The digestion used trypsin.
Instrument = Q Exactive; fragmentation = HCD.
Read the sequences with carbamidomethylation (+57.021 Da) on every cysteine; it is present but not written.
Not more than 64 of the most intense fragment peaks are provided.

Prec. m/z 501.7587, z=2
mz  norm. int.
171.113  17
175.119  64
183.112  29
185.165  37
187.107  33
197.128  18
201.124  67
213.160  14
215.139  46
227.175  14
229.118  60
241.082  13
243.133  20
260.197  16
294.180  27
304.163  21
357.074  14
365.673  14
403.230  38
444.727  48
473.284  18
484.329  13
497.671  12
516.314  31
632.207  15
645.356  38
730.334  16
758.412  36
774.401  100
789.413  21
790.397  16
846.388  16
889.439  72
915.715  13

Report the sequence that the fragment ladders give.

Precursor: m/z 501.7587; charge: 2+; neutral mass: 1001.503 Da.

From the C-terminus, the y series, with water plus one proton (19.018) as its origin:
y1 175.119: +156.101 = R
y2 304.163: +129.044 = E
y3 403.230: +99.067 = V
y4 516.314: +113.084 = L/I
y5 645.356: +129.042 = E
y6 774.401: +129.045 = E
y7 889.439: +115.038 = D
Remainder from the last y ion to MH+: 113.07 = L/I

Match = LDEELVER, mass (calc.) = 1001.503 Da. The ladders do not distinguish L from I.

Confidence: 0.99
Ions assigned:
mz,ion
175.12,y1
185.17,internal-LV-CO
201.12,a2
213.16,internal-LV
215.14,internal-EL-CO
229.12,b2
243.13,internal-EL
304.16,y2
403.23,y3
516.31,y4
645.36,y5
774.40,y6
889.44,y7